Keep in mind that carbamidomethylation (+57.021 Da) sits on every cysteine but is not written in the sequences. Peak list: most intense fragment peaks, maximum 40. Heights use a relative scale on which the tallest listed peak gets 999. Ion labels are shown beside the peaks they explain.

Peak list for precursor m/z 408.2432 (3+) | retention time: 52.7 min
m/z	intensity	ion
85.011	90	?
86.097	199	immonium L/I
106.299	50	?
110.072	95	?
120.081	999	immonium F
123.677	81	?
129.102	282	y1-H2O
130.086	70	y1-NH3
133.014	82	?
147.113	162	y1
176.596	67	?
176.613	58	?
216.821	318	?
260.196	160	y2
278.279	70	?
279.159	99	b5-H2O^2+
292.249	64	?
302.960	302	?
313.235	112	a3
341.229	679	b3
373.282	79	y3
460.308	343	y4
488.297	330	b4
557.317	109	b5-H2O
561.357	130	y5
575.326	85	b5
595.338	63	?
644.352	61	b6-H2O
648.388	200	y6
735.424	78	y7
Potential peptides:
* RIAFSSTSLLK, confident
Calculated monoisotopic mass: 1221.7081 Da
Mass error: -0.3 ppm
Bonds covered: 8 of 10
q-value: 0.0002
Residues the ladder does not order: R1-A3

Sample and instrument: Sampled organism(s): Homo sapiens. Sample details: strain: HEK293; material: cells; extract: FLAG immunoprecipitation. The enzyme used for digestion was trypsin. Instrument used: Q Exactive HF. Fragmentation used: HCD.